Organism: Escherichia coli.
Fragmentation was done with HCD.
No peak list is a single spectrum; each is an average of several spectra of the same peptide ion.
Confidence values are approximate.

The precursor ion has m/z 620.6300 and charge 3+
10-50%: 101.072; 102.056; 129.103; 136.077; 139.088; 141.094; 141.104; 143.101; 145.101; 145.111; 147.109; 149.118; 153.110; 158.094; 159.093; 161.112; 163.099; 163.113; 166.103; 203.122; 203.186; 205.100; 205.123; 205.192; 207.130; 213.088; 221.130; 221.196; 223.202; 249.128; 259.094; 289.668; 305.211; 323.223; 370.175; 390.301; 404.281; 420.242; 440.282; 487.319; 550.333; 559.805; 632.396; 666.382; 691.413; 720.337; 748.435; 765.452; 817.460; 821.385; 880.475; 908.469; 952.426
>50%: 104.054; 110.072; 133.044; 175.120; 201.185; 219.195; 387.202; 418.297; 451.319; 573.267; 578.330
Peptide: [iTRAQ8plex]-LC[Carbamidomethyl]LGC[Carbamidomethyl]MTFGEPDR
Chance of being right: 99%
Elemental formula: C71[13C]7H126N21[15N]O24S3 | Calculated mass: 1858.8683 Da | Share of listed intensity explained: 47% | Backbone bonds with an ion: 10 of 12 | Protein: 1-deoxyxylulose-5-phosphate synthase YajO (yajO, P77735) | Position in protein: 16-28 | Organism: Escherichia coli | Residues whose order the peaks leave open: G9-E10, P11-D12
Explained peaks: 102.056: imm(E); 104.054: imm(M); 133.044: imm(C(cam)); 158.094: y1-NH3; 175.120: y1; 305.211: intact tag; 370.175: y3-NH3; 387.202: y3; 390.301: a1; 418.297: b1; 550.333: a2; 573.267: y5; 578.330: b2; 691.413: b3; 720.337: y6; 748.435: b4; 821.385: y7; 880.475: a5; 908.469: b5; 952.426: y8